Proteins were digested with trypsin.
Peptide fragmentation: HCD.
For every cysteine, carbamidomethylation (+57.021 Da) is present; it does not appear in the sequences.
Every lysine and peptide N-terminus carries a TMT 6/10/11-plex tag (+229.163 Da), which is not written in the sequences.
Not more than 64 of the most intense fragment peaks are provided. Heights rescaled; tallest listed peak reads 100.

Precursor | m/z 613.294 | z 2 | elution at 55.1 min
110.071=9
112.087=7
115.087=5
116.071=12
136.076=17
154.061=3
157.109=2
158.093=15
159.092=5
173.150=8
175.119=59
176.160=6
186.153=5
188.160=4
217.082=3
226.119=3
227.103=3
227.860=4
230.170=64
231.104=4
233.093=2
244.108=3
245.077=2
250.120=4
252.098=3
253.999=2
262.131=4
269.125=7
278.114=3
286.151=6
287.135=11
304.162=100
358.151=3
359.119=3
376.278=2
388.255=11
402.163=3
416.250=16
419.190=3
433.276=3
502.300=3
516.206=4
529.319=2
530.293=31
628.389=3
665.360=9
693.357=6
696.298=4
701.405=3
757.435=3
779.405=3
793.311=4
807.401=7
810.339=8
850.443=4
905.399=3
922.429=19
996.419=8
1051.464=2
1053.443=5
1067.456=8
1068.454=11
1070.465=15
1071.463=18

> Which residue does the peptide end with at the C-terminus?
Arginine, written R.

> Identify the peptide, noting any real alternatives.
WNYNDER
Confidence: firm, 99%

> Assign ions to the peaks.
y1 = 175.119, y2 = 304.162, y3 = 419.190, y5 = 696.298, y6 = 810.339, b1 = 416.250, b2 = 530.293, b3 = 693.357, b4 = 807.401, b5 = 922.429, b6 = 1051.464, y1-H2O = 157.109, y1-NH3 = 158.093, y2-H2O = 286.151, y2-NH3 = 287.135, y3-NH3 = 402.163, y4-NH3 = 516.206, y6-NH3 = 793.311, b5-NH3 = 905.399, a1 = 388.255, a2 = 502.300, a3 = 665.360, a4 = 779.405, int. DE-CO = 217.082, int. DE = 245.077, int. NY-CO = 250.120, int. NY = 278.114, int. NDE = 359.119, immonium R-NH3 = 112.087, immonium Y = 136.076, immonium W = 159.092, intact tag = 230.170

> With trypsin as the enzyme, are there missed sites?
No.

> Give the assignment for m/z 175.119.
m/z 175.119 is identified as y1, representing the last residue (R), charge 1+.

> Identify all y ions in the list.
y1, y2, y3, y5 and y6.